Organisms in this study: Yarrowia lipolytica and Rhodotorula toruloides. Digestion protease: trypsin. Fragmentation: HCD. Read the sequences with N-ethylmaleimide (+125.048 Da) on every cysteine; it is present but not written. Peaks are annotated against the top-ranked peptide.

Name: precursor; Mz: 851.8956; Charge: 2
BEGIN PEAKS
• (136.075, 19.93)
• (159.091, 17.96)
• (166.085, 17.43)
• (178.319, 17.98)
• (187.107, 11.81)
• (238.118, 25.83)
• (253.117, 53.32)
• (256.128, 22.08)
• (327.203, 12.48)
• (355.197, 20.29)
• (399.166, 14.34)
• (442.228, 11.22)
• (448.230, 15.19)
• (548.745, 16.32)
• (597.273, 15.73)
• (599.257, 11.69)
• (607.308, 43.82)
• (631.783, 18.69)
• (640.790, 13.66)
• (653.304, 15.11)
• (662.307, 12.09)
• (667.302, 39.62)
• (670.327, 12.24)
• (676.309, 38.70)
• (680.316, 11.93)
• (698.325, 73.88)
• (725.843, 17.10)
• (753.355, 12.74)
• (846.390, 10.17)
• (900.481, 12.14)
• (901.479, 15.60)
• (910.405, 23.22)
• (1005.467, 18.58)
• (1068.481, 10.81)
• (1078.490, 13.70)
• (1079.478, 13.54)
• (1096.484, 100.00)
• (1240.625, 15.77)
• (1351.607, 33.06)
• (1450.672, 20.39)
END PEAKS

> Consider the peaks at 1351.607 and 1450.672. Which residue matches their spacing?
Taking the difference yields 99.065, in agreement with valine (V), residue mass 99.068.

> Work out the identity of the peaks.
166.09 -> y1 +F | 253.12 -> y2 +S | 607.31 -> y6 | 1005.47 -> y9 +PDW | 599.26 -> b5 | 698.33 -> b6 +V | 910.41 -> b8 +PD | 1096.48 -> b9 +W | 548.75 -> b9^2 | 597.27 -> b10^2 +P | 640.79 -> b11^2 +S | 1351.61 -> b12 +A | 676.31 -> b12^2 | 1450.67 -> b13 +V | 725.84 -> b13^2 | 680.32 -> b6-18 | 631.78 -> b11-18^2 | 667.30 -> b12-18^2 | 670.33 -> a6 | 187.11 -> VS internal | 238.12 -> PSA-18 internal | 256.13 -> PSA internal | 355.20 -> PSAV internal | 399.17 -> PDW internal | 442.23 -> PSAVS internal | 448.23 -> PHNV internal | 136.08 -> immonium Y | 159.09 -> immonium W

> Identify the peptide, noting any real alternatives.
YSPHNVPDWPSAVSF [99%]

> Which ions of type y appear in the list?
y1, y2, y6 and y9.

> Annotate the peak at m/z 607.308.
m/z 607.308 is y6: the last 6 residues (PSAVSF), charge 1+.